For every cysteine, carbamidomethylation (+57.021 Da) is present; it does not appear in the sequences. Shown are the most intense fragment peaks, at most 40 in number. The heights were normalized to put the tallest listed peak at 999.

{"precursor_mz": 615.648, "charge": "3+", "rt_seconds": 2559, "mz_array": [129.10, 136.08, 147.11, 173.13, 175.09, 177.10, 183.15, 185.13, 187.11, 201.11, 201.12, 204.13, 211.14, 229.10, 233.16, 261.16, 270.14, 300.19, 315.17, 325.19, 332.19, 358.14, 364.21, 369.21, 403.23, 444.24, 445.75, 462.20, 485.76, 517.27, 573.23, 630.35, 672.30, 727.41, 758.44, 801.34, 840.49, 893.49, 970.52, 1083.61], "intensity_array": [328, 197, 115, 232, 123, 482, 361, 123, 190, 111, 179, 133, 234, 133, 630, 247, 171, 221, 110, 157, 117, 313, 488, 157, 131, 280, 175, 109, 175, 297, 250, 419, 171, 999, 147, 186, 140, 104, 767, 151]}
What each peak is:
129.10 → y1-18
147.11 → y1
177.10 → a2
187.11 → y2-17
204.13 → y2
315.17 → y3-17
325.19 → int(PLN)
332.19 → y3
358.14 → int(PME)
364.21 → y7^2+
403.23 → y4
517.27 → y5
573.23 → int(PMESQ)
672.30 → int(PMESQV)
727.41 → y7
840.49 → y8
Likeliest peptide: GFPMESQVELPLNAQGK
Conf.: 0.99
Formula: C81H129N21O26S
Calculated mass: 1843.9138 Da
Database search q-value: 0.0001
Protein: 33 kDa chaperonin (hslO, C7G677)
Species: Roseburia intestinalis
Probably mixed in: IFTVSVLLPDKPGELSK, 3+, precursor 615.03. Ions: b2 261.16, y6 630.35, y7 758.44, y9 970.52, y10 1083.61

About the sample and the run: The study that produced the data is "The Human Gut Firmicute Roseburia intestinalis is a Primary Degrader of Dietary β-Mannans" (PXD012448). The biological source of the sample is Roseburia intestinalis L1-82. Recorded for this sample: strain: L1-82; genome: PRJNA30005; medium: YCFA with 0.5% glucose; time: mid-exponential phase. Digestion protease: trypsin. Acquisition details: instrument Q Exactive, fragmentation HCD.